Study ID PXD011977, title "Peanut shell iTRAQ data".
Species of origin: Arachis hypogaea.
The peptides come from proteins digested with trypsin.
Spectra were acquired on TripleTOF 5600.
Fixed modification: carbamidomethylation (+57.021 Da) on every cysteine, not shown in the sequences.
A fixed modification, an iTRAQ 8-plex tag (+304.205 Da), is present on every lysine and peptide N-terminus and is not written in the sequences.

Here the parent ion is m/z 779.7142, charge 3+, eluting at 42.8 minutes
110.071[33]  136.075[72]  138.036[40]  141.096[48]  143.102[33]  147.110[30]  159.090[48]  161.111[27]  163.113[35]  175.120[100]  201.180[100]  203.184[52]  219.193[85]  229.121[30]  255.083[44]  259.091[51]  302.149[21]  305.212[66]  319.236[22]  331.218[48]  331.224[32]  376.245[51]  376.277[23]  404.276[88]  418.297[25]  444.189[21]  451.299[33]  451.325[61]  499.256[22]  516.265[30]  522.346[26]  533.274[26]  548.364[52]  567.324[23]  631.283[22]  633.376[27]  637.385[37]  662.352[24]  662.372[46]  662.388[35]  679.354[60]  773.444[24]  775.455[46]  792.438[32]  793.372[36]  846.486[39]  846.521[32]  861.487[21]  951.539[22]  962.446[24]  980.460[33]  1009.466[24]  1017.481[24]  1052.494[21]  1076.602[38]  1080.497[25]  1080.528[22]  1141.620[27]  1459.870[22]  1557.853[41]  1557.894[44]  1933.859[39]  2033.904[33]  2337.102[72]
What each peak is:
| m/z | ion |
|---|---|
| 175.12 | y1 |
| 331.22 | y2 |
| 533.27 | y4 |
| 1933.86 | y16 |
| 404.28 | b1 |
| 792.44 | b4 |
| 1009.47 | b6 |
| 1080.50 | b7 |
| 631.28 | y5-17 |
| 793.37 | y6-18 |
| 980.46 | y8-17 |
| 376.28 | a1 |
| 2337.10 | parent |
| 136.08 | Imm-Y |
| 305.21 | cleaved tag |
Candidate peptides: {"VCDICGAFLSVYDSDRR": "highly likely"}
Formula: C92[13C]7H157N28[15N]O32S2
Precursor error: +0.5 ppm
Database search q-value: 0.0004
From protein: RNA-binding protein Luc7-like 2 (Ahy_A04g018005, A0A445DCL9)
Location: 274-290
Taxon: Arachis hypogaea
Observed mass: 2336.121 Da
Order not shown by the fragments: C2-I4, C5-G6, F8-D13, S14-D15